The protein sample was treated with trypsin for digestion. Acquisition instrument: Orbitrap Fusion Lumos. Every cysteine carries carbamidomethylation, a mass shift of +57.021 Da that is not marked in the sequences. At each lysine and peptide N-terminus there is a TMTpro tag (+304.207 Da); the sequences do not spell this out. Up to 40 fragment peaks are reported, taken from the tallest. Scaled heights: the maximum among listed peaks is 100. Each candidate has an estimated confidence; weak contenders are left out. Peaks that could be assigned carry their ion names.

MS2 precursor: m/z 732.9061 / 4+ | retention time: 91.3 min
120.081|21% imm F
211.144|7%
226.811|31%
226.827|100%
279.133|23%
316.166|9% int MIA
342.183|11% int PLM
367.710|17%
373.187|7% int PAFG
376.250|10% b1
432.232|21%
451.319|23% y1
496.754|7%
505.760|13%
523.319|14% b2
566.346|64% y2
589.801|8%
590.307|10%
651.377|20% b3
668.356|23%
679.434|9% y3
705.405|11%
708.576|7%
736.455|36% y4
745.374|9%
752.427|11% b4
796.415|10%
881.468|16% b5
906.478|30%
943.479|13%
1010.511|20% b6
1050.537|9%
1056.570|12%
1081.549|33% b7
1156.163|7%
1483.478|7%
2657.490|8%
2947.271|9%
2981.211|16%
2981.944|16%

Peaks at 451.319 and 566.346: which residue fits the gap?
Observed difference: 115.027. Matching residue: aspartate (D). Residue mass: 115.027.

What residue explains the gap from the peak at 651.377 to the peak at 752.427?
It works out to 101.050, which fits threonine (T) (residue mass 101.048).

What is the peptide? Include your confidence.
1) AFQTEEAPLMIATPAFGLGIDK, 0.99

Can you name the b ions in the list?
b1, b2, b3, b4, b5, b6 and b7.

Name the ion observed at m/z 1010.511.
At m/z 1010.511: b6, corresponding to the first 6 residues (AFQTEE), charge 1+.

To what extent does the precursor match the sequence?
The calculated m/z comes out at 732.9064, for an error of -0.4 ppm.